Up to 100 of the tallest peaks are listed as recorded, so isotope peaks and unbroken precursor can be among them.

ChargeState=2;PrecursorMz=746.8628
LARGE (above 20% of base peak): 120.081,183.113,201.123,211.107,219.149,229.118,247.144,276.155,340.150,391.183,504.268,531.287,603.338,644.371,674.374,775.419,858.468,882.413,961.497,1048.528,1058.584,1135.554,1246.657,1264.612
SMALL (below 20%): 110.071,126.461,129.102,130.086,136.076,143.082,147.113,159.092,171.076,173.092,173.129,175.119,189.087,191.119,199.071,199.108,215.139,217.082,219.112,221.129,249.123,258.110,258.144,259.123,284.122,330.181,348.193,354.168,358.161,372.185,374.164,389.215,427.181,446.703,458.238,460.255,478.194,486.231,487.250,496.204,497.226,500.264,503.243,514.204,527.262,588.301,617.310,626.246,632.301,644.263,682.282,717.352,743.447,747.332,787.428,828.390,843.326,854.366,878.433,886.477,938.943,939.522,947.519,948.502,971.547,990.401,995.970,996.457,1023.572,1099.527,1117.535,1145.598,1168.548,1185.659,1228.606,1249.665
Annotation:
129.102 → y1-H2O
130.086 → y1-NH3
147.113 → y1
159.092 → immonium W
173.092 → internal TA
189.087 → internal ES-CO
199.071 → internal ES-H2O
201.123 → a2
211.107 → b2-H2O
217.082 → internal ES
229.118 → b2
258.144 → y2-H2O
276.155 → y2
340.150 → b3-H2O
358.161 → b3
391.183 → y3
427.181 → b4-H2O
458.238 → internal WTAV
504.268 → y4
603.338 → y5
674.374 → y6
775.419 → y7
961.497 → y8
1048.528 → y9
1117.535 → y10-H2O
1135.554 → y10
1264.612 → y11
Rank 1: EVESSWTAVLDEK (almost certain, 99%)
Modified residues: none
Chemical formula: C65H101N15O25
Theoretical neutral mass: 1491.7093 Da
Error: +1.2 ppm
Share of listed intensity explained: 46%
Bond coverage: 11 of 12
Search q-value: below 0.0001
Protein match: Protein CASP (SMACR_04463, A0A8S9A133)
Position in protein: 191-203
Protein's organism: Sordaria macrospora
Measured neutral mass: 1491.711 Da
Residues whose order the peaks leave open: E1-V2
Likely interfering peptide: FVTSSLDVIAANAGK, charge 2, m/z 746.90; its peaks: b2 247.144, b3 348.193, y4 389.215, y5 460.255, y6 531.287, y7 644.371, y9 858.468, y10 971.547, y11 1058.584, y13 1246.657

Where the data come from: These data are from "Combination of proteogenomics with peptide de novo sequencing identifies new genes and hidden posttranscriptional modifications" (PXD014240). In terms of species, the sample is from Sordaria macrospora. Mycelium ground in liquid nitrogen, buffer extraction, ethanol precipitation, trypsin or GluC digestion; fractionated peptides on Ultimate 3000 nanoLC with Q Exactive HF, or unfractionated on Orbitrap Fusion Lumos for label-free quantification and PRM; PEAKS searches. Conditions of this sample: strain: R19027 (wild type); genotype: wild type; genome: PRJNA391581; material: mycelium; time: 7 days; medium: BMM liquid medium; method: trypsin digestion, pH 8. Enzyme used for proteolysis: trypsin.